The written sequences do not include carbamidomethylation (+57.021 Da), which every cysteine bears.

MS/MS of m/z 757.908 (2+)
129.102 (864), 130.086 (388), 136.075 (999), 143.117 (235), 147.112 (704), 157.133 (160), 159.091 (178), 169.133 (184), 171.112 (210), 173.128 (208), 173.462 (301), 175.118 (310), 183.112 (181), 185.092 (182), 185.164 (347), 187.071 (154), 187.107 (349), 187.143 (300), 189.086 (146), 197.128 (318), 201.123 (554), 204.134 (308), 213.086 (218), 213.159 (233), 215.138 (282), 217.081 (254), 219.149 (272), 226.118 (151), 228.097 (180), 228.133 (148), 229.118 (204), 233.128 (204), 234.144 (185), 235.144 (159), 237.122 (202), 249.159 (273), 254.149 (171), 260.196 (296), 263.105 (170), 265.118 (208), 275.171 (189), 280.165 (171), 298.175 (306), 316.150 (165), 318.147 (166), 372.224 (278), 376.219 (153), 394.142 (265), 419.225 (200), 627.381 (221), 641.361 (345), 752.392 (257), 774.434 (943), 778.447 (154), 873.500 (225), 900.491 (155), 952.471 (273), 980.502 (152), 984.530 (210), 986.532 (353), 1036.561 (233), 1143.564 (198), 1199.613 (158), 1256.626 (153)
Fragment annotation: 136.08 Y immonium, 774.43 y7, 129.10 y1-H2O, 147.11 y1, 130.09 y1-NH3, 197.13 b2-H2O, 298.18 b3-H2O, 187.14 a2, 215.14 b2, 1036.56 y9, 873.50 y8, 275.17 y2, 376.22 y3
Sequence: LTTYYVPTSLTQK (confident, 99%)
Calculated monoisotopic mass: 1513.8028 Da; Bonds covered: 7 of 12; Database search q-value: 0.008; Order taken from the database: L1-T2, T3-Y4, P7-L10

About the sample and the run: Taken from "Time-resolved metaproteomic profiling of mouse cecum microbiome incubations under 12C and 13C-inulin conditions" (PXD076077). Protein cleavage by trypsin. Fragmentation by HCD; spectra measured on Orbitrap Fusion.